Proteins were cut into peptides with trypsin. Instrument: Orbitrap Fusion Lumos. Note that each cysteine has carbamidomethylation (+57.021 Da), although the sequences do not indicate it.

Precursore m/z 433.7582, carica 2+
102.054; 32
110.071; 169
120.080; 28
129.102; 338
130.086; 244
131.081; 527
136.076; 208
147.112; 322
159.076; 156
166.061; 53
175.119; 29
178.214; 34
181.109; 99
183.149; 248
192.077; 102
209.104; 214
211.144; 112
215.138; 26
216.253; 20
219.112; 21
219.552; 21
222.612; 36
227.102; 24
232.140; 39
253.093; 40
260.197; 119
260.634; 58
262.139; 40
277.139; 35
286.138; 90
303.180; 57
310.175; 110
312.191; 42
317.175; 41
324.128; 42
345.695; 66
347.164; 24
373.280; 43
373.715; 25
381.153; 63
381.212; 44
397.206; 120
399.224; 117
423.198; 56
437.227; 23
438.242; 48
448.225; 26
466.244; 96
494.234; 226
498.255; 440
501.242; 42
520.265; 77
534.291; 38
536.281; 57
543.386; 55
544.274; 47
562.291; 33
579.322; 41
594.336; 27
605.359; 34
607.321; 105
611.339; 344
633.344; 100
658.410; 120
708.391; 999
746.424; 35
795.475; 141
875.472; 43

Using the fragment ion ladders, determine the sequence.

At charge 2+, a precursor m/z of 433.7582 gives a neutral mass of 865.502 Da.

y-ion ladder, read starting at the C-terminus, from H2O plus a proton (19.018):
y1 147.112: +128.094 = K
y2 260.197: +113.085 = L/I
y3 373.280: +113.083 = L/I
y5 543.386: +170.106 = a gap, perhaps A + V, or G + L/I
y6 658.410: +115.024 = D
y7 795.475: +137.065 = H
MH+ exceeds the last y ion by 71.03, corresponding to A

Take a proton (1.007) as the start and read the b series from the N-terminus:
b2 209.104: +208.097 = a gap, perhaps A + H
b3 324.128: +115.024 = D
b4 381.153: +57.025 = G
b5 494.234: +113.081 = L/I
b6 607.321: +113.087 = L/I
Mass difference, last b ion to MH+ minus H2O: 241.18 = a gap, perhaps K + L/I

The peptide that matches is AHDGIILK, with a calculated mass of 865.502 Da. The steps do not tell L from I, so the letters chosen there are not shown by the ladders.

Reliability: 99%
Ions assigned: imm H (110.071) | y1-H2O (129.102) | y1-NH3 (130.086) | y1 (147.112) | a2 (181.109) | b2 (209.104) | y2 (260.197) | int DGI (286.138) | b3 (324.128) | y3 (373.280) | b4 (381.153) | int DGII (399.224) | int HDGI (423.198) | a5 (466.244) | b5 (494.234) | y5 (543.386) | a6 (579.322) | b6 (607.321) | y6 (658.410) | y7 (795.475)